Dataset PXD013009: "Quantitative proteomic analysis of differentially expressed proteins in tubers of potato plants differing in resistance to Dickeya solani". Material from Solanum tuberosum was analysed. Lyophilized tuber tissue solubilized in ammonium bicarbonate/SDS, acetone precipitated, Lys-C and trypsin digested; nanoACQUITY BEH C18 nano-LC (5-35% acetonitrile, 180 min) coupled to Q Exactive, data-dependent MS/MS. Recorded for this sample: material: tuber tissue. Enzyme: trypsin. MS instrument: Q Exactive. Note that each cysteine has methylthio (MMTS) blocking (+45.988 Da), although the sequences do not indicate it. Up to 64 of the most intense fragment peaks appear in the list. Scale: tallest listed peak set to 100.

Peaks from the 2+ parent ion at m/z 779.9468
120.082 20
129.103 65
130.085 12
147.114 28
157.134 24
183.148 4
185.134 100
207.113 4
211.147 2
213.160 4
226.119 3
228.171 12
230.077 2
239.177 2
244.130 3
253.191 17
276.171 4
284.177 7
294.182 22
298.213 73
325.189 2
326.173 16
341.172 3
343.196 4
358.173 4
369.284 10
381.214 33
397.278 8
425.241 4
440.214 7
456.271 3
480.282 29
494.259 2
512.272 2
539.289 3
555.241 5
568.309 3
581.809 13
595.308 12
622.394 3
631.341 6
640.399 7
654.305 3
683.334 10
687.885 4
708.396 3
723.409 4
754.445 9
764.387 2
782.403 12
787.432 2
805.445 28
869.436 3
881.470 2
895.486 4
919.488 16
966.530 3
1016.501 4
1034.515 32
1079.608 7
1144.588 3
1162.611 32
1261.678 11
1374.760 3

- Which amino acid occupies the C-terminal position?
  Residue: lysine (K).

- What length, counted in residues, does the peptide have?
  Residue count: 14.

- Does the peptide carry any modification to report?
  No, there is none to report.

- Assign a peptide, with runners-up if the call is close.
  LALVKDNPLDVSFK
P(correct): 0.99
Other contenders: none

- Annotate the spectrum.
  y1+ at 147.114, y2+ at 294.182, y3+ at 381.214, y4+ at 480.282, y5+ at 595.308, y6+ at 708.396, y7+ at 805.445, y8+ at 919.488, y9+ at 1034.515, y10+ at 1162.611, y10++ at 581.809, y11+ at 1261.678, y11++ at 631.341, y12+ at 1374.760, y12++ at 687.885, y13++ at 723.409, b3+ at 298.213, b4+ at 397.278, b6+ at 640.399, b7+ at 754.445, b10+ at 1079.608, y1-H2O+ at 129.103, y1-NH3+ at 130.085, y2-H2O+ at 276.171, y7-H2O+ at 787.432, y9-H2O+ at 1016.501, y10-H2O+ at 1144.588, b6-H2O+ at 622.394, a2+ at 157.134, a4+ at 369.284, int(LV) at 213.160, int(VK) at 228.171, int(DN) at 230.077, int(KD) at 244.130, int(NPL) at 325.189, int(PLD) at 326.173, int(VKD) at 343.196, int(KDN) at 358.173, int(PLDV) at 425.241, int(DNPL) at 440.214, int(PLDVS) at 512.272, immonium F at 120.082